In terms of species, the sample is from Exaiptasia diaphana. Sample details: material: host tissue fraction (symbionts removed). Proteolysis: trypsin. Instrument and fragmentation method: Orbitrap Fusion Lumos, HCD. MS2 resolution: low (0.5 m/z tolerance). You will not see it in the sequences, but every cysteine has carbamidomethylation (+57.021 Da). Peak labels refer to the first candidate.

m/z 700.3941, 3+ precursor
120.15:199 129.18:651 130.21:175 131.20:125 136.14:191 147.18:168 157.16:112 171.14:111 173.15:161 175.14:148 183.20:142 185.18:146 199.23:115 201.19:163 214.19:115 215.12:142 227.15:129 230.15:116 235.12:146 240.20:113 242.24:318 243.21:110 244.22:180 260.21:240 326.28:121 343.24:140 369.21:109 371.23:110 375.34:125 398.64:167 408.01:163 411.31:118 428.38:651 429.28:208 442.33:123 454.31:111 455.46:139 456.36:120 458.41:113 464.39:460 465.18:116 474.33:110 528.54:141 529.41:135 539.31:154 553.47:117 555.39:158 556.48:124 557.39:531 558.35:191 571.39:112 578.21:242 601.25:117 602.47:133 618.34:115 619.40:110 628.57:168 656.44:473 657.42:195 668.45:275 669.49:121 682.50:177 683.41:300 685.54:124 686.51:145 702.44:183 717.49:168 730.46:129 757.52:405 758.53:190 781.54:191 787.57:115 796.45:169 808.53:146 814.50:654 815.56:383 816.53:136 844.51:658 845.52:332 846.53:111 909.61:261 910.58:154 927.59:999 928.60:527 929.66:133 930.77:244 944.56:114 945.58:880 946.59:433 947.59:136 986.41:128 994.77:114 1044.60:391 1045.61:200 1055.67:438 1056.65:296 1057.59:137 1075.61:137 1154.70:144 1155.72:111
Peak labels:
- 175.14: y(1) +R
- 428.38: y(4) +PVG
- 557.39: y(5) +E
- 656.44: y(6) +V
- 757.52: y(7) +T
- 844.51: y(8) +S
- 945.58: y(9) +T
- 1044.60: y(10) +V
- 242.24: b(2) +KI
- 814.50: b(8)
- 408.01: b(8)^2
- 927.59: b(9) +L
- 464.39: b(9)^2
- 1055.67: b(10) +Q
- 528.54: b(10)^2
- 1154.70: b(11) +V
- 628.57: b(12)^2 +T
- 411.31: y(4)-NH3
- 539.31: y(5)-H2O
- 683.41: b(7)-H2O
- 909.61: b(9)-H2O
- 157.16: y(1)-H2O or b(3)^2
- 214.19: y(2)-H2O or a(2)
- 429.28: y(4) M+1
- 558.35: y(5) M+1
- 657.42: y(6) M+1
- 758.53: y(7) M+1
- 815.56: b(8) M+1
- 845.52: y(8) M+1
- 928.60: b(9) M+1
- 946.59: y(9) M+1
- 1045.61: y(10) M+1
- 1056.65: b(10) M+1
- 1155.72: b(11) M+1
Suggested sequence: KIAADTTLLQVTSTVEPVGR (confident, 99%)
Chemical formula: C91H159N25O31; Error: -1.4 ppm; Matched intensity: 54%; Taxon: Exaiptasia diaphana; Measured neutral mass: 2098.160 Da